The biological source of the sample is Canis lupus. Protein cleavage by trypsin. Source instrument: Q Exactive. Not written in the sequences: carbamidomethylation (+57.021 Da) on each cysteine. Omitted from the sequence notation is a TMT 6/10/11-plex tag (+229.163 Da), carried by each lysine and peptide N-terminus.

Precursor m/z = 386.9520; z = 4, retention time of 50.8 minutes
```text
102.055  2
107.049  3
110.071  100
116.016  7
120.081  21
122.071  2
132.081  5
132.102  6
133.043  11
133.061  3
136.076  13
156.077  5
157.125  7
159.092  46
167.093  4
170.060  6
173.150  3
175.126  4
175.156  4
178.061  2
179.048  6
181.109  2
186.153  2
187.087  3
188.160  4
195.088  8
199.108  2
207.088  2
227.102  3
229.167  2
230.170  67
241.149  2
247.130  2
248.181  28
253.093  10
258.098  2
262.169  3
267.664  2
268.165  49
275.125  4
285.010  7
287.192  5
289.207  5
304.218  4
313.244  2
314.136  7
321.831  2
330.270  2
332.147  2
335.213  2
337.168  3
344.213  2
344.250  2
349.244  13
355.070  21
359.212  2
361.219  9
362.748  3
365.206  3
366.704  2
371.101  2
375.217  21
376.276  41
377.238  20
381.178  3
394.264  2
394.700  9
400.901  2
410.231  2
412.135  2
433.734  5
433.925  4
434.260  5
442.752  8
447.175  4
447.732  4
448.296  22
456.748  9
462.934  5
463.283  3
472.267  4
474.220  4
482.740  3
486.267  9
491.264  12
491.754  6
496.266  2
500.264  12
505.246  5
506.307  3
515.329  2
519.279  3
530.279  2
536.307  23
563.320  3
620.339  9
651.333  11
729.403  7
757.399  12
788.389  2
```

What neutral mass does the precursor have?
From (m/z − 1.00728) × 4 we get 1543.779 Da.

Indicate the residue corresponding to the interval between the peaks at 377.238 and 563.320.
A residue mass of 186.079, that of tryptophan (W), matches the observed gap of 186.082.

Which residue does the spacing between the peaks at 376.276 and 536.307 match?
The residue matching the gap of 160.031 is cysteine (C) with carbamidomethylation, residue mass 160.031.

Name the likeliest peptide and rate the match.
FWGHHN(+0.98)CK (0.99)

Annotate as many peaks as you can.
  110.071 Imm-H
  120.081 Imm-F
  133.043 Imm-C(cam)
  159.092 Imm-W
  230.170 intact tag
  332.147 int. GHH
  337.168 b6^3+
  349.244 a1
  376.276 y1
  377.238 b1
  394.700 y4^2+
  447.175 int. GHHN(+0.98)
  447.732 b5^2+
  505.246 b6^2+
  519.279 y2-NH3
  536.307 y2
  563.320 b2
  620.339 b3
  651.333 y3
  729.403 a4
  757.399 b4
  788.389 y4

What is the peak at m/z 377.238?
That peak, m/z 377.238, is b1: the first residue (F), charge 1+.